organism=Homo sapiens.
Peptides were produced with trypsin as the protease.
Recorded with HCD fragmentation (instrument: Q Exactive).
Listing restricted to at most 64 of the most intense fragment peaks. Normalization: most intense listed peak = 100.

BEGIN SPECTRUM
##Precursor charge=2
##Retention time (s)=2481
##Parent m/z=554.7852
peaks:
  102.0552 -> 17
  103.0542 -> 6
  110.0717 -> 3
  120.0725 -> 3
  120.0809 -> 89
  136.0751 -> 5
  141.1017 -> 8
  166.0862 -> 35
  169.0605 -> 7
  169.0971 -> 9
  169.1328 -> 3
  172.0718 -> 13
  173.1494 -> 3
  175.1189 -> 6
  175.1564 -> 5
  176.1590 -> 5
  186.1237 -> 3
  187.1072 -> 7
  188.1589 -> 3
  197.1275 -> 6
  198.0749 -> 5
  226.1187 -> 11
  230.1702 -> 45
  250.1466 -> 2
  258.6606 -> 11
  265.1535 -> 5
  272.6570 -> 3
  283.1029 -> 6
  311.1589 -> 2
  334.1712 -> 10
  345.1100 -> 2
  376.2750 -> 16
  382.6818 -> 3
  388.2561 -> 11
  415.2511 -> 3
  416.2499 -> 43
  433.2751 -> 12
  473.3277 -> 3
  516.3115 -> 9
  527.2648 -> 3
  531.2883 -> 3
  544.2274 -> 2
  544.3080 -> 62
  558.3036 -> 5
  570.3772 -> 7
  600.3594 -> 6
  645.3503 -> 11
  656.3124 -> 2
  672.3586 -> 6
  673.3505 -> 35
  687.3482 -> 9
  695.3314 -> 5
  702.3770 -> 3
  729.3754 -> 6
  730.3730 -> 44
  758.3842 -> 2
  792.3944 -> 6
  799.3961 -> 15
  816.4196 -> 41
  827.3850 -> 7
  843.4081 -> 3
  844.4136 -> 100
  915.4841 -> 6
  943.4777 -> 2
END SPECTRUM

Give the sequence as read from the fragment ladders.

Precursor record: m/z 554.7852 | charge 2+ | neutral mass 1107.556 Da.

Reading the b ions from the N-terminus, with a proton (1.007) as the start:
b1 416.2499: +415.2426 = W with the terminal +229.16
b2 544.3080: +128.0581 = Q
b3 673.3505: +129.0425 = E
b4 730.3730: +57.0225 = G
b5 844.4136: +114.0406 = N
b6 943.4777: +99.0641 = V
The last b ion falls 147.07 short of MH+ minus water, which corresponds to F

[TMT6plex]-WQEGNVF, calculated mass 1107.555 Da, is the peptide that was matched.

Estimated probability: 98%
Peak labels: immonium E 102.0552 | immonium F 120.0809 | y1+ 166.0862 | int. GN 172.0718 | whole tag 230.1702 | y2+ 265.1535 | a1+ 388.2561 | b1+ 416.2499 | a2+ 516.3115 | b2+ 544.3080 | a3+ 645.3503 | b3+ 673.3505 | a4+ 702.3770 | b4+ 730.3730 | a5+ 816.4196 | b5-NH3+ 827.3850 | b5+ 844.4136 | a6+ 915.4841 | b6+ 943.4777